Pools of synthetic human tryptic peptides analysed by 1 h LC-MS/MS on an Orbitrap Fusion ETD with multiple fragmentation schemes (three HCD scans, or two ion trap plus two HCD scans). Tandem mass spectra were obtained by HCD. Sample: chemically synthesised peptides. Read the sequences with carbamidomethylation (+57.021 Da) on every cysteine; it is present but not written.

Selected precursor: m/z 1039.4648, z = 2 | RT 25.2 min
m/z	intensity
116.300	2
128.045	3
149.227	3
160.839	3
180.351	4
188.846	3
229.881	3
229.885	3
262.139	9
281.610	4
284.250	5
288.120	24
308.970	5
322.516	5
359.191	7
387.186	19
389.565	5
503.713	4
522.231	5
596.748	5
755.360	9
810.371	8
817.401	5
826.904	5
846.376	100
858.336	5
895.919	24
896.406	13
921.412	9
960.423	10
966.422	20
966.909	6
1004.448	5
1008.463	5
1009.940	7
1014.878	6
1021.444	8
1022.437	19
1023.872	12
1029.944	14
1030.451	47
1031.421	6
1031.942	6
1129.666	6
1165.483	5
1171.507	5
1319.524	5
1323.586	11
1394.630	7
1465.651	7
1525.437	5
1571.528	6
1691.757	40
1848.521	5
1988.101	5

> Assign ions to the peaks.
y2 = 262.139 | y4 = 522.231 | y9 = 1165.483 | y11 = 1323.586 | y12 = 1394.630 | y13 = 1465.651 | y15 = 1691.757 | y15^2 = 846.376 | y16^2 = 895.919 | y17^2 = 960.423 | b3 = 288.120 | b4 = 387.186 | b8 = 755.360 | b12 = 1171.507 | b18^2 = 966.422 | a4 = 359.191 | parent-H2O^2 = 1030.451

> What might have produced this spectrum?
  SAEVPEAASAEEQKEMEDK | secure, 99%

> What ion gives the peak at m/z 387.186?
The signal at m/z 387.186 corresponds to b4, namely the first 4 residues (SAEV), charge 1+.